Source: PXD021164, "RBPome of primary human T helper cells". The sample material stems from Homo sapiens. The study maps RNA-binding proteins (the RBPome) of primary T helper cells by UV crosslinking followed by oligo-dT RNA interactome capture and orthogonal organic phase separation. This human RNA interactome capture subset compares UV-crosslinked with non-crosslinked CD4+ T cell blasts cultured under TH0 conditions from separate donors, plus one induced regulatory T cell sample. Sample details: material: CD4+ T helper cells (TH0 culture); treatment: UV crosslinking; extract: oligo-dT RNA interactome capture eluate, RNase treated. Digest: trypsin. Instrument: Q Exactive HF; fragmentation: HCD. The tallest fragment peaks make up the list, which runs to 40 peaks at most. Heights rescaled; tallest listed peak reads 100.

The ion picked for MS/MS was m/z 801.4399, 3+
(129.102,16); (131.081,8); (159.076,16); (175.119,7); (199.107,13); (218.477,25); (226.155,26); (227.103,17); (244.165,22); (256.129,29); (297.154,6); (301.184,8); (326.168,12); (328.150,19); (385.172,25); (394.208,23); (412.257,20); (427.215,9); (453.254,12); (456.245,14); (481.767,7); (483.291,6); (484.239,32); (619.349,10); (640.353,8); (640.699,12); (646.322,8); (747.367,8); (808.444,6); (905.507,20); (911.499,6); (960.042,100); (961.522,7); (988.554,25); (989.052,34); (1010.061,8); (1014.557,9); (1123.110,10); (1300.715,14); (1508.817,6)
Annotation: 244.17 [y2+ +PK], 412.26 [y4+ +PA], 483.29 [y5+ +A], 808.44 [y8+ +PEV], 905.51 [y9+ +P], 453.25 [y9++], 1300.72 [y14+], 911.50 [y19++], 960.04 [y20++ +P], 159.08 [b1+ +(+57.02)-T], 256.13 [b2+ +P], 385.17 [b3+ +E], 484.24 [b4+ +V], 129.10 [y1-H2O+], 226.16 [y2-H2O+], 131.08 [a1+], 456.25 [a4+], 199.11 [PE-CO internal], 227.10 [PE internal], 297.15 [PAQ internal], 326.17 [PEV internal], 394.21 [PPAQ internal]
Possible peptides:
  (+57.02)-TPEVPPAQPKPGVAAPPEVAPAPK (0.35)
  anything else (0.65)
Neutral mass: 2401.298 Da